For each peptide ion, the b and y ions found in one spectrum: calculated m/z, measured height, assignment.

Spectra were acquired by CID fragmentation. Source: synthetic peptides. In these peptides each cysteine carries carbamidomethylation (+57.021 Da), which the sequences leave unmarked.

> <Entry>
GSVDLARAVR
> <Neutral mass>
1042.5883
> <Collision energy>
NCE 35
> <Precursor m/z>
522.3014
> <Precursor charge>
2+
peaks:
343.227 (100) (y6(2+))
869.484 (27) (b9)
175.119 (11) (y1)
345.224 (8) (y3)
400.741 (6) (y7(2+))
450.275 (5) (y8(2+))
770.416 (5) (b8)
501.326 (4) (y4)
699.378 (4) (b7)
359.156 (3) (b4)
274.187 (2) (y2)
286.685 (2) (y5(2+))
472.240 (2) (b5)
493.791 (2) (y9(2+))
572.363 (2) (y5)
244.129 (1) (b3)
385.711 (1) (b8(2+))
800.474 (1) (y7)
$$$$

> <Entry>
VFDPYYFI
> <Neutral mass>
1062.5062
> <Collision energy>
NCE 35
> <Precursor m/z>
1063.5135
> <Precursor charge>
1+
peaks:
932.419 (100) (b7)
785.350 (81) (b6)
702.350 (32) (y5)
817.377 (16) (y6)
622.287 (7) (b5)
$$$$

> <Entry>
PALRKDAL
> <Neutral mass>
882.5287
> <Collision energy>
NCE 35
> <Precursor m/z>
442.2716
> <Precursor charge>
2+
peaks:
376.724 (100) (b7(2+))
341.206 (45) (b6(2+))
715.446 (37) (y6)
393.745 (28) (y7(2+))
681.404 (25) (b6)
786.483 (24) (y7)
566.377 (19) (b5)
169.097 (15) (b2)
602.362 (10) (y5)
203.139 (9) (y2)
358.227 (8) (y6(2+))
752.441 (8) (b7)
283.692 (7) (b5(2+))
132.102 (3) (y1)
282.181 (3) (b3)
318.166 (2) (y3)
446.261 (2) (y4)
$$$$

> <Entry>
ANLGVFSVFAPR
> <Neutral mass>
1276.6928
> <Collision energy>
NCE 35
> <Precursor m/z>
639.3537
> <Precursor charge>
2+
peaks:
823.446 (100) (y7)
490.277 (45) (y4)
343.209 (42) (y3)
676.378 (32) (y6)
272.172 (31) (y2)
455.261 (30) (b5)
979.536 (28) (y9)
1006.536 (25) (b10)
546.814 (20) (y10(2+))
935.499 (19) (b9)
589.346 (14) (y5)
788.430 (10) (b8)
602.330 (9) (b6)
922.515 (9) (y8)
299.171 (6) (b3)
356.193 (5) (b4)
1092.620 (5) (y10)
603.835 (4) (y11(2+))
689.362 (4) (b7)
186.087 (2) (b2)
$$$$

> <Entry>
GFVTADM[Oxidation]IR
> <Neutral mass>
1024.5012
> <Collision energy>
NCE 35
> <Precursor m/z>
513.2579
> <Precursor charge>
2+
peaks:
722.350 (100) (y6)
411.213 (48) (y7(2+))
550.265 (46) (y4)
621.302 (37) (y5)
304.166 (29) (b3)
405.213 (21) (b4)
205.097 (20) (b2)
476.250 (20) (b5)
821.419 (20) (y7)
851.397 (14) (b8)
288.203 (9) (y2)
175.119 (7) (y1)
738.313 (7) (b7)
435.238 (5) (y3)
591.277 (3) (b6)
361.679 (2) (y6(2+))
484.747 (1) (y8(2+))
$$$$

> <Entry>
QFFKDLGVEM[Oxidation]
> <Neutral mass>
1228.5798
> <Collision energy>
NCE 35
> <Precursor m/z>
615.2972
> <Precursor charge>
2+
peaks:
935.499 (100) (b8)
551.298 (54) (b4)
779.409 (46) (b6)
1064.541 (43) (b9)
295.096 (32) (y2)
451.186 (31) (y4)
807.392 (28) (y7)
954.460 (20) (y8)
836.430 (13) (b7)
679.297 (11) (y6)
423.203 (10) (b3)
394.164 (9) (y3)
276.134 (8) (b2)
564.270 (5) (y5)
532.774 (4) (b9(2+))
666.325 (4) (b5)
468.253 (3) (b8(2+))
477.734 (2) (y8(2+))
1101.529 (2) (y9)
$$$$

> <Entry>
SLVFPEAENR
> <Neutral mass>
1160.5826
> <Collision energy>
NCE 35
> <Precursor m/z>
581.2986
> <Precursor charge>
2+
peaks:
715.337 (100) (y6)
862.405 (55) (y7)
447.260 (34) (b4)
300.192 (29) (b3)
481.241 (23) (y8(2+))
431.706 (21) (y7(2+))
961.474 (19) (y8)
201.123 (13) (b2)
358.172 (13) (y6(2+))
544.313 (13) (b5)
418.204 (3) (y3)
744.393 (3) (b7)
873.435 (3) (b8)
289.162 (2) (y2)
489.242 (2) (y4)
537.783 (2) (y9(2+))
618.284 (2) (y5)
987.478 (1) (b9)
$$$$

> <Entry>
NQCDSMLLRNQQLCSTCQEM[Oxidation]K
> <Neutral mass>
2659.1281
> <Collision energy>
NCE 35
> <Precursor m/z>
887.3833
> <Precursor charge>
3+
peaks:
1209.521 (100) (y19(2+))
849.323 (39) (b7)
1059.390 (39) (y8)
1129.505 (29) (y18(2+))
801.380 (28) (b13(2+))
906.414 (27) (y14(2+))
1071.992 (26) (y17(2+))
744.838 (22) (b12(2+))
899.360 (22) (y7)
1172.474 (21) (y9)
736.239 (18) (b6)
962.407 (16) (b8)
711.280 (13) (y5)
812.328 (13) (y6)
1028.476 (13) (y16(2+))
1119.480 (11) (b18(2+))
1184.001 (9) (b19(2+))
1257.519 (9) (b20(2+))
771.821 (8) (y12(2+))
1118.508 (8) (b9)
650.770 (6) (y10(2+))
680.808 (6) (b11(2+))
1300.533 (6) (y10)
530.199 (5) (y8(2+))
294.148 (4) (y2)
403.139 (4) (b3)
518.166 (4) (b4)
551.249 (4) (y4)
714.799 (4) (y11(2+))
924.911 (4) (b15(2+))
1360.610 (4) (b11)
423.191 (3) (y3)
559.758 (3) (b9(2+))
586.741 (3) (y9(2+))
605.198 (3) (b5)
1055.450 (3) (b17(2+))
1232.551 (3) (b10)
616.779 (2) (b10(2+))
975.435 (2) (b16(2+))
1488.668 (2) (b12)
1601.752 (2) (b13)
356.144 (1) (y5(2+))
1273.550 (1) (y20(2+))
1428.592 (1) (y11)
1542.635 (1) (y12)
$$$$

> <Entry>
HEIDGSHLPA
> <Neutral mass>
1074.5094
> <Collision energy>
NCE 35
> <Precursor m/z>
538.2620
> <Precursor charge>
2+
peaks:
889.416 (100) (b8)
187.108 (68) (y2)
776.332 (62) (b7)
445.212 (59) (b8(2+))
300.192 (42) (y3)
388.670 (39) (b7(2+))
809.415 (31) (y8)
495.220 (28) (b4)
267.109 (24) (b2)
437.251 (23) (y4)
938.458 (18) (y9)
696.331 (15) (y7)
493.738 (14) (b9(2+))
581.304 (14) (y6)
380.193 (10) (b3)
524.283 (9) (y5)
639.273 (7) (b6)
320.140 (2) (b6(2+))
$$$$